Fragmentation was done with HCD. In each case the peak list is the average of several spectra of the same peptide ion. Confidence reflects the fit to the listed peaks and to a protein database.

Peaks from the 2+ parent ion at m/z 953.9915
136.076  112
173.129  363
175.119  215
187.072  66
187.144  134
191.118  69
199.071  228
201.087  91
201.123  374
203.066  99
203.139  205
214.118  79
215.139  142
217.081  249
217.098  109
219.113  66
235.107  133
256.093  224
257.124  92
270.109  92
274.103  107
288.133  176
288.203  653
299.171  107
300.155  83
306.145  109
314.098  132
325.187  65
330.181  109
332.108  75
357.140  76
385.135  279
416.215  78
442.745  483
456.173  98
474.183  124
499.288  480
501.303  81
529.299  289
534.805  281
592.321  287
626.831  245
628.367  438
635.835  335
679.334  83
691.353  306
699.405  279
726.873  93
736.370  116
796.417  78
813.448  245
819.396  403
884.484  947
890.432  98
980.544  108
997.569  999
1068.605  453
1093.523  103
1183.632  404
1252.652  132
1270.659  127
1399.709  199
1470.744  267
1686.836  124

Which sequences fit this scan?
* KGTEIVANAIADSEAFSIA (confidence 99%)

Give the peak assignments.
* 203.139 = y(2)
* 416.215 = b(4)
* 529.299 = b(5)
* 628.367 = b(6)
* 699.405 = b(7)
* 813.448 = b(8)
* 884.484 = b(9)
* 442.745 = b(9)++
* 997.569 = b(10)
* 499.288 = b(10)++
* 1068.605 = b(11)
* 534.805 = b(11)++
* 1183.632 = b(12)
* 592.321 = b(12)++
* 1270.659 = b(13)
* 635.835 = b(13)++
* 1399.709 = b(14)
* 1470.744 = b(15)
* 796.417 = b(8)-NH3
* 980.544 = b(10)-NH3
* 1252.652 = b(13)-H2O
* 626.831 = b(13)-H2O++
* 691.353 = b(14)-H2O++
* 726.873 = b(15)-H2O++
* 1686.836 = b(17)-H2O
* 501.303 = a(5)
* 173.129 = int SI-CO
* 187.072 = int AD
* 191.118 = int AF-CO
* 199.071 = int SE-H2O
* 201.087 = int EA
* 201.123 = int SI
* 203.066 = int DS
* 217.081 = int SE
* 217.098 = int FS-H2O
* 219.113 = int AF
* 235.107 = int FS
* 256.093 = int ADS-H2O
* 257.124 = int ANA
* 274.103 = int ADS
* 288.133 = int AFS-H2O
* 299.171 = int NAI
* 300.155 = int IAD
* 306.145 = int AFS
* 314.098 = int DSE-H2O
* 332.108 = int DSE

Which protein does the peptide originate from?
Phosphoglycerate kinase (pgk, P0A799), residues 320 to 338.